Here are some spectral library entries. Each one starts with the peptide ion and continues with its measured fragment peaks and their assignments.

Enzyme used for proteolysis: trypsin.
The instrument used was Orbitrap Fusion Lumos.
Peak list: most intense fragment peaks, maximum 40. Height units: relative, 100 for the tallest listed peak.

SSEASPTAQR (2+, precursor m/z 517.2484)
(572.314 100) (y5+)
(835.378 59)
(659.346 59) (y6+)
(730.383 52) (y7+)
(171.149 40)
(286.103 25) (b3-H2O+)
(859.424 22) (y8+)
(1014.493 20)
(175.119 17) (y1+)
(199.144 15)
(734.331 14)
(102.055 13) (Imm-E)
(175.071 12) (b2+)
(647.353 12)
(147.076 12) (a2+)
(157.060 11) (b2-H2O+)
(564.263 11)
(304.113 10) (b3+)
(775.404 9)
(712.371 9) (y7-H2O+)
(427.204 8)
(129.066 7)
(110.071 7)
(275.170 7)
(841.413 6) (y8-H2O+)
(500.225 6)
(357.141 6) (b4-H2O+)
(270.108 6) (internal SEA-H2O)
(217.081 6) (internal SE)
(873.396 6)
(375.152 5) (b4+)
(475.263 5) (y4+)
(935.434 5)
(555.290 5) (y5-NH3+)
(199.071 5) (internal SE-H2O)
(288.118 5) (internal SEA)
(845.370 5)
(212.103 5)
(758.375 5)
(201.087 4) (internal EA)
Estimated confidence: 0.99

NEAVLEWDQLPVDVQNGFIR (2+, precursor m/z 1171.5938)
(1144.607 100) (y10+)
(315.129 44) (b3+)
(833.460 37) (y7+)
(244.092 31) (b2+)
(414.197 18) (b4+)
(1257.691 18) (y11+)
(1500.778 16) (y13+)
(1385.749 14) (y12+)
(1686.857 13) (y14+)
(1368.730 10) (y12-NH3+)
(948.488 9) (y8+)
(734.392 8) (y6+)
(1815.895 7) (y15+)
(1127.585 6) (y10-NH3+)
(430.168 5) (internal WDQ)
(527.281 5) (b5+)
(175.119 5) (y1+)
(656.324 5) (b6+)
(606.336 5) (y5+)
(492.294 5) (y4+)
(1928.984 4) (y16+)
(543.242 4)
(428.209 3)
(243.133 3) (internal LE)
(312.154 3) (internal PVD)
(357.175 3) (internal DQL)
(298.100 3) (b3-NH3+)
(672.294 3)
(1688.848 3)
(397.170 3) (b4-NH3+)
(226.083 3) (b2-H2O+)
(216.097 2) (a2+)
(1502.756 2)
(654.279 2)
(159.091 2) (Imm-W)
(482.259 2)
(297.120 2) (b3-H2O+)
(413.145 2)
(287.134 2) (a3+)
(386.202 2) (a4+)
Estimated confidence: 0.99